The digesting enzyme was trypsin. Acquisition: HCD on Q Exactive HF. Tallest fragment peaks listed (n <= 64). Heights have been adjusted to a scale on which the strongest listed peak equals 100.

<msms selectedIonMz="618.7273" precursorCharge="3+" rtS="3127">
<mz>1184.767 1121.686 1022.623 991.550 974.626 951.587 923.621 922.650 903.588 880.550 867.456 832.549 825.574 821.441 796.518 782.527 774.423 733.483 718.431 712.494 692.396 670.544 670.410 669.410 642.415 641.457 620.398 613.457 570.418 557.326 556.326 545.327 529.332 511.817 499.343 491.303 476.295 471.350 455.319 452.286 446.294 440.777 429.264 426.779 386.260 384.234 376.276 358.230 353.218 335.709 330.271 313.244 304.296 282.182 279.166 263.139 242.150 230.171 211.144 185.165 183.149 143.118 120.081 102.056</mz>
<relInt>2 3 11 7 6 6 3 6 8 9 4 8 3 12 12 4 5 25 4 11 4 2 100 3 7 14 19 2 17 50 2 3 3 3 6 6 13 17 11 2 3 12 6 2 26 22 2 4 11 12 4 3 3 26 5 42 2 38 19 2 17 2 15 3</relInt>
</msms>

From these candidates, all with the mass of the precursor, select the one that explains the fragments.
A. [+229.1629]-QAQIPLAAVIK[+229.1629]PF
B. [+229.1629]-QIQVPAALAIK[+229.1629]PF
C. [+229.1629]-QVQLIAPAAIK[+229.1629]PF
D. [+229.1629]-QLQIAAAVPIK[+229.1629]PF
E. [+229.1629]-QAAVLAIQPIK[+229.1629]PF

A fits best.

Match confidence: secure
Peak identities: 263.139: y2+ | 620.398: y3+ | 733.483: y4+ | 832.549: y5+ | 903.588: y6+ | 974.626: y7+ | 1184.767: y9+ | 358.230: b1+ | 429.264: b2+ | 557.326: b3+ | 670.410: b4+ | 880.550: b6+ | 951.587: b7+ | 1022.623: b8+ | 1121.686: b9+ | 796.518: b11++ | 529.332: a3+ | 642.415: a4+ | 183.149: internal IP-CO | 211.144: internal IP | 242.150: internal QI | 282.182: internal PLA | 353.218: internal PLAA | 452.286: internal QIPL | 455.319: internal K[+229.1629]P | 471.350: internal IK[+229.1629] | 570.418: internal VIK[+229.1629] | 641.457: internal AVIK[+229.1629] | 120.081: F immonium | 230.171: cleaved tag